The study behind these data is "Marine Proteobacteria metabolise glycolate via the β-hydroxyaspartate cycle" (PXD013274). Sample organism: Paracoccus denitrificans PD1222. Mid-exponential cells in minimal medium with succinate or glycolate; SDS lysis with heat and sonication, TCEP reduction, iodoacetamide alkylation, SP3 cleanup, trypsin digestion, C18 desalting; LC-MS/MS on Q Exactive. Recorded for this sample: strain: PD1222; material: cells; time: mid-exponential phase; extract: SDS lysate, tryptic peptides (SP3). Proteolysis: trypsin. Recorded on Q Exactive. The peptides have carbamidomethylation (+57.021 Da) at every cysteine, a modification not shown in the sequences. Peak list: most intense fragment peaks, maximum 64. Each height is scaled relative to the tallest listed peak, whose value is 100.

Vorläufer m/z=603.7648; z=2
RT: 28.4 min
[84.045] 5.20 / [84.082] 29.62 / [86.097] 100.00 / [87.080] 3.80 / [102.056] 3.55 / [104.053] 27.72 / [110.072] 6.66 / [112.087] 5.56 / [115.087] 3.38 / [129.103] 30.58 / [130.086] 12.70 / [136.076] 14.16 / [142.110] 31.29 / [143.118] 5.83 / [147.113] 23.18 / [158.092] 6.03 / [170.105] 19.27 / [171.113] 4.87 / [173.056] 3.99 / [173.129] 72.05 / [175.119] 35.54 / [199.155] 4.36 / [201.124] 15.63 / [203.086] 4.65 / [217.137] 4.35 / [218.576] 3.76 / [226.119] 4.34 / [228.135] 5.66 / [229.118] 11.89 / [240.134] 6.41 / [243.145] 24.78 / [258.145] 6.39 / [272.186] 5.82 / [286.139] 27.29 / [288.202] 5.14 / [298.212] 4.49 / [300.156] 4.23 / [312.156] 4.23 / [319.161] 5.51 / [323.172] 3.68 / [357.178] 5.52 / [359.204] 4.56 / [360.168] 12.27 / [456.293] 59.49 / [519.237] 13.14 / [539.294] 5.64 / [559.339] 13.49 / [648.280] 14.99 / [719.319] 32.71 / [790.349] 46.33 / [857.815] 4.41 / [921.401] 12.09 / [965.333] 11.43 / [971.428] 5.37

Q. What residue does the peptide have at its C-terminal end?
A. It is arginine (R).

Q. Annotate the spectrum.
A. y1+ = 175.119; y3+ = 359.204; y4+ = 519.237; y5+ = 648.280; y6+ = 719.319; y7+ = 790.349; y8+ = 921.401; b2+ = 173.056; b3+ = 286.139; y1-NH3+ = 158.092; a3+ = 258.145; imm(E-H2O) = 84.045; imm(L/I) = 86.097; imm(E) = 102.056; imm(M) = 104.053; imm(R-NH3) = 112.087

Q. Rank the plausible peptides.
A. GDLMAAECPSR [confident, 99%]

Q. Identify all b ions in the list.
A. b2 and b3.